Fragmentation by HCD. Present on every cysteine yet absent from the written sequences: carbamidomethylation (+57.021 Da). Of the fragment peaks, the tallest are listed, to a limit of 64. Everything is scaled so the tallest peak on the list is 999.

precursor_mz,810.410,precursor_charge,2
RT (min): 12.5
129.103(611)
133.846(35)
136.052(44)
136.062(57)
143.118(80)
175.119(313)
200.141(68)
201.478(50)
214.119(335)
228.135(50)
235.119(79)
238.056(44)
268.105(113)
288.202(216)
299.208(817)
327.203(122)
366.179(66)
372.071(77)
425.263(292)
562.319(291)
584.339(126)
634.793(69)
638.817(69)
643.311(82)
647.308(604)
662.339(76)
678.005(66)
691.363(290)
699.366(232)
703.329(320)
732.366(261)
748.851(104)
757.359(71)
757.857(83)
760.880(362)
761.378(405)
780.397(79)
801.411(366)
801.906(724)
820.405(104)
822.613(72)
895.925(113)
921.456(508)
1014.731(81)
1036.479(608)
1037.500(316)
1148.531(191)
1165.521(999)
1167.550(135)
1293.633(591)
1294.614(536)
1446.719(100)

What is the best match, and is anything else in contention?
VGGIKEDTEEHHLR
Confidence in the match: 99%

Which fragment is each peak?
a2 129.103
y1 175.119
b3 214.119
internal-GGI 228.135
y2 288.202
a4 299.208
b4 327.203
y3 425.263
y4 562.319
b6 584.339
y10++ 647.308
y5 691.363
b7 699.366
y12++ 732.366
y13++ 760.880
y13++ isotope 761.378
p-H2O++ 801.411
y6 820.405
y7 921.456
y8 1036.479
y9 1165.521